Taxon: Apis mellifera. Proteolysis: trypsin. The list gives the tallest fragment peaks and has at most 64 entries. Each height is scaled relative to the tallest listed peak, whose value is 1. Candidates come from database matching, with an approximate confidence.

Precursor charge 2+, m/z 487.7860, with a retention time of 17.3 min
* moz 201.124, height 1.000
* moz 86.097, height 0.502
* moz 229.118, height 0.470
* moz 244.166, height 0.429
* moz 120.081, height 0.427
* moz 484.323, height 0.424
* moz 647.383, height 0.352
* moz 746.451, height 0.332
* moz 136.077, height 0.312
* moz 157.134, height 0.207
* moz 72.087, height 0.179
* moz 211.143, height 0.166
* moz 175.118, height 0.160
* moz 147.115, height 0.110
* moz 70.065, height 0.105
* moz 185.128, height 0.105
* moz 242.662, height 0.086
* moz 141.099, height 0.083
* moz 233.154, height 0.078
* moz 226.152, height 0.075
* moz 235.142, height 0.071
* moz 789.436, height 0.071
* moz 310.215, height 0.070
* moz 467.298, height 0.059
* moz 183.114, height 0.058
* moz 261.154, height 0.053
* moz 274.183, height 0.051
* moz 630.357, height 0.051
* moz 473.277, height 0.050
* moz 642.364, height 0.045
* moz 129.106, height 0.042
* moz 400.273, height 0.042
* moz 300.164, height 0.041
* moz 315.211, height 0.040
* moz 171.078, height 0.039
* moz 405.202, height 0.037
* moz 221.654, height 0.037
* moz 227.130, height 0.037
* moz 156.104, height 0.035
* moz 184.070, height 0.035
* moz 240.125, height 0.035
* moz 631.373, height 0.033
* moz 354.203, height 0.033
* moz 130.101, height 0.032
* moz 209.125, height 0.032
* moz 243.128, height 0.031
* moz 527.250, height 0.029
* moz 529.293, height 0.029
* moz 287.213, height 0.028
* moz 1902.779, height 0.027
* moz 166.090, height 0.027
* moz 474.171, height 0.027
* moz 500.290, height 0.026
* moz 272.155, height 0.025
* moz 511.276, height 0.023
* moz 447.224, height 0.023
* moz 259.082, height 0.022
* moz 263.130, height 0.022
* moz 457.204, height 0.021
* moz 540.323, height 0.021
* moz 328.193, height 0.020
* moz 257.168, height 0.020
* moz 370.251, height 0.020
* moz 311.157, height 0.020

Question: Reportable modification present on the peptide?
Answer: Nope.

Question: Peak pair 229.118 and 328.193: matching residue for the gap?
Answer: Subtraction gives 99.075, which matches the residue mass of valine (V) (99.068).

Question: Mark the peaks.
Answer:
m/z 70.065: immonium P
m/z 86.097: immonium L/I
m/z 136.077: immonium Y
m/z 175.118: y1
m/z 201.124: a2
m/z 211.143: internal PL
m/z 229.118: b2
m/z 242.662: y4++
m/z 274.183: y2
m/z 310.215: internal PLV
m/z 328.193: b3
m/z 370.251: y3-NH3
m/z 467.298: y4-NH3
m/z 473.277: internal LVYP
m/z 484.323: y4
m/z 630.357: y5-NH3
m/z 647.383: y5
m/z 746.451: y6

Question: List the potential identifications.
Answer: DLVYPLVR [very high]

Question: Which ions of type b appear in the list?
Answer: b2 and b3.